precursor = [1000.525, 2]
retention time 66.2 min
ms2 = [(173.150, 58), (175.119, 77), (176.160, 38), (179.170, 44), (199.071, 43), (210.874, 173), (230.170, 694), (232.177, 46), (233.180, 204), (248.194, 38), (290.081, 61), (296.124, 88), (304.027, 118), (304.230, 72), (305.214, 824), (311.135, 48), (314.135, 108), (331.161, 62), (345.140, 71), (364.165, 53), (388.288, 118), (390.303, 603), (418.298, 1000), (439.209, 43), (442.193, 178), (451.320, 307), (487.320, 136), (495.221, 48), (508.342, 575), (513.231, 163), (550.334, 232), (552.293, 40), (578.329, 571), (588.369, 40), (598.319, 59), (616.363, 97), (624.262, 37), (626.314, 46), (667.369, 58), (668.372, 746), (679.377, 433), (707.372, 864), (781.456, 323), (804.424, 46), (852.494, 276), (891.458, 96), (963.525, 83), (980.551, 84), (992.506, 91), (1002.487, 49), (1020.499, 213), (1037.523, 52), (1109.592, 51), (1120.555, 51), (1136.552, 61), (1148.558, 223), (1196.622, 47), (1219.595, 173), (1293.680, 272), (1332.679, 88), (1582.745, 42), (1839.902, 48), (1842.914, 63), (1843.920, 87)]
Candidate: [TMTpro]-LC[Carbamidomethyl]EPSEQALC[Carbamidomethyl]GK[TMTpro] [confident]
Modifications: a TMTpro tag on the N-terminus, carbamidomethylation on C2, carbamidomethylation on C10 and a TMTpro tag on K12
Molecular formula: C72[13C]14H144N18[15N]4O27S2
Explained intensity: 76%
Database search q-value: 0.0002
Order not shown by the fragments: none
Fragment ions: y1 at 451.320 | y2 at 508.342 | y3 at 668.372 | y4 at 781.456 | y5 at 852.494 | y6 at 980.551 | y7 at 1109.592 | y8 at 1196.622 | y9 at 1293.680 | y11 at 1582.745 | b1 at 418.298 | b2 at 578.329 | b3 at 707.372 | b4 at 804.424 | b5 at 891.458 | b6 at 1020.499 | b7 at 1148.558 | b8 at 1219.595 | b9 at 1332.679 | y6-17 at 963.525 | b6-18 at 1002.487 | a1 at 390.303 | a2 at 550.334 | a3 at 679.377 | a6 at 992.506 | int. C[Carbamidomethyl]E at 290.081 | int. EPS-18 at 296.124 | int. EPS at 314.135 | int. SEQ at 345.140 | int. PSEQ at 442.193 | int. PSEQA at 513.231 | int. PSEQAL at 626.314 | intact tag at 305.214

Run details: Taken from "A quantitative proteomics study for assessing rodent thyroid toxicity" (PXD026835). Sampled organism(s): Rattus norvegicus. Tissue lysed in RIPA buffer with inhibitors; SP3 digestion with trypsin; TMTpro 16-plex labelling; two fractions; nano-LC (UltiMate 3000, NanoMate ESI) on Q Exactive HF, top-15 data-dependent acquisition. Experimental condition: strain: Wistar (RjHan:WI), male; material: liver; fraction: 1. enzyme=trypsin. The mass spectrometer used was Q Exactive HF, with HCD as the fragmentation method.